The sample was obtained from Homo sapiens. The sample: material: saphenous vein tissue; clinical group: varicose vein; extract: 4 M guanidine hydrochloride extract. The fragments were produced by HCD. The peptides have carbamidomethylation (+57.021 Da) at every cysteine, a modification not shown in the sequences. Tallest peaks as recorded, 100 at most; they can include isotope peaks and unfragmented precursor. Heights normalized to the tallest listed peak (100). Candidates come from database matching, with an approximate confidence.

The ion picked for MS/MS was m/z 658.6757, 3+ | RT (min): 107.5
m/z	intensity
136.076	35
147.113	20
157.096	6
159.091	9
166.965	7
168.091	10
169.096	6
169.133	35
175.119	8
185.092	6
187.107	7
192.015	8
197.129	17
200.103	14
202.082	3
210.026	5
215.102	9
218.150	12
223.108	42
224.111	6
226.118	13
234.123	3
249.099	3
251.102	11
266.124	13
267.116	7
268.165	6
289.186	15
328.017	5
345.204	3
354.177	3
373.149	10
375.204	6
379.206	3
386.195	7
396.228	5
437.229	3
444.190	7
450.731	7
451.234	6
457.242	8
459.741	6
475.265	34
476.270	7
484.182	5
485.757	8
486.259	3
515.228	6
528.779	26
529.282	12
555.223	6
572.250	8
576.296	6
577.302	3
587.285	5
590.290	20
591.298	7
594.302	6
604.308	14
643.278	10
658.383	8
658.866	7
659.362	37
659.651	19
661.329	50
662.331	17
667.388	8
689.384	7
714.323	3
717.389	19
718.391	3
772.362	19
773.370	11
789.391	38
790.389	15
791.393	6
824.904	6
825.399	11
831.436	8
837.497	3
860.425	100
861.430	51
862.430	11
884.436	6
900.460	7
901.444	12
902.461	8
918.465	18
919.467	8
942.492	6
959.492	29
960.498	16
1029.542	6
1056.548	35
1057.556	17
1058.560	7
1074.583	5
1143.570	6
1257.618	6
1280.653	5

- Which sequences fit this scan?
  VDKNFINSPVAQADWAAK
ID confidence: confident, 99%
Could also be: none found

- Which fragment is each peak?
  147.113	y1
218.150	y2
289.186	y3
475.265	y4
590.290	y5
661.329	y6
789.391	y7
860.425	y8
959.492	y9
1056.548	y10
528.779	y10^2
1143.570	y11
1257.618	y12
215.102	b2
457.242	b4
604.308	b5
717.389	b6
831.436	b7
918.465	b8
459.741	b8^2
772.362	y7-NH3
386.195	y7-H2O^2
587.285	b5-NH3
900.460	b8-H2O
901.444	b8-NH3
450.731	b8-H2O^2
187.107	a2
157.096	SP-CO internal
169.133	PV-CO internal
185.092	SP internal
197.129	PV internal
200.103	AQ internal
202.082	NS internal
268.165	PVA internal
373.149	ADW internal
375.204	NFI internal
444.190	ADWA internal
159.091	immonium W
451.234	b8-H2O^2 13C
476.270	y4 13C
529.282	y10^2 13C
591.298	y5 13C
662.331	y6 13C
718.391	b6 13C
773.370	y7-NH3 13C
790.389	y7 13C
791.393	y7 13C2
861.430	y8 13C
862.430	y8 13C2
919.467	b8 13C
960.498	y9 13C
1057.556	y10 13C
1058.560	y10 13C2

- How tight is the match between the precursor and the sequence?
  The calculated value is m/z 658.6742, and the resulting error is +2.3 ppm.

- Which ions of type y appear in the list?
  y1, y2, y3, y4, y5, y6, y7, y8, y9, y10, y11 and y12.

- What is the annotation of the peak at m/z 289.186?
  m/z 289.186: y3, the last 3 residues (AAK), charge 1+.